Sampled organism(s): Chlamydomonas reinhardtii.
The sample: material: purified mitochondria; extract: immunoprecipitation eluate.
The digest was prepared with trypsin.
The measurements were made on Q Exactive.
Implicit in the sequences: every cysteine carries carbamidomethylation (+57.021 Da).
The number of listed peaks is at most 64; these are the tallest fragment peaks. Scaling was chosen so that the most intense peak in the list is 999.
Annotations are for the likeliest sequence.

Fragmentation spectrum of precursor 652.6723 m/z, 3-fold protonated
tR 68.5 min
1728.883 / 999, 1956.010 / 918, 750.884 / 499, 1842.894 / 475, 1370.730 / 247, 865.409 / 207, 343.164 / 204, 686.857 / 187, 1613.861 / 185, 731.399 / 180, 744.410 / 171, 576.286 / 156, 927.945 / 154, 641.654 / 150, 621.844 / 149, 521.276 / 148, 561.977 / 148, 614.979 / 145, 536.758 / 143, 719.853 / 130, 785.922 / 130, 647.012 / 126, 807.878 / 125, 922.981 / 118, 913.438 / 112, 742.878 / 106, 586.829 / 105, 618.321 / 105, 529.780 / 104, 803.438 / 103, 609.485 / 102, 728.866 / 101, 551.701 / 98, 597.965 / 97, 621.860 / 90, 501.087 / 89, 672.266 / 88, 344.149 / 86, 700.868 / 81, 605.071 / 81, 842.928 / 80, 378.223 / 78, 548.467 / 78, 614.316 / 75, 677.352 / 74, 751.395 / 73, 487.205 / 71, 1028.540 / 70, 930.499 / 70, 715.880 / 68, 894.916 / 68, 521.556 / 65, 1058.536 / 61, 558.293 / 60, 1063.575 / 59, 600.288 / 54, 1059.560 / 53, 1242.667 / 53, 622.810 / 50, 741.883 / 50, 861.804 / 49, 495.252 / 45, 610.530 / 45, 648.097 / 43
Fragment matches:
- 731.399: y6
- 930.499: y8 +QA
- 529.780: y9^2 +Q
- 1242.667: y11 +AL
- 621.844: y11^2
- 750.884: y13^2 +EE
- 1613.861: y14 +L
- 1728.883: y15 +D
- 1842.894: y16 +N
- 614.979: y16^3
- 343.164: b3 +LND
- 677.352: b12^2
- 741.883: b13^2 +E
- 521.276: y9-NH3^2
- 913.438: y16-NH3^2
- 1956.010: parent
- 487.205: int(DLEE)
Matches: {"LNDLEEALQQAKEDLAR": "very high, 99%"}
Mods: none; Cleavages seen: 10 of 16; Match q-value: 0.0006; Protein: Keratin, type II cytoskeletal 2 epidermal (KRT2, P35908); Location: 442-458; Protein's organism: Homo sapiens; Precursor neutral mass: 1954.995 Da; Stretches of unproven order: A7-L8, Q10-A11, D14-R17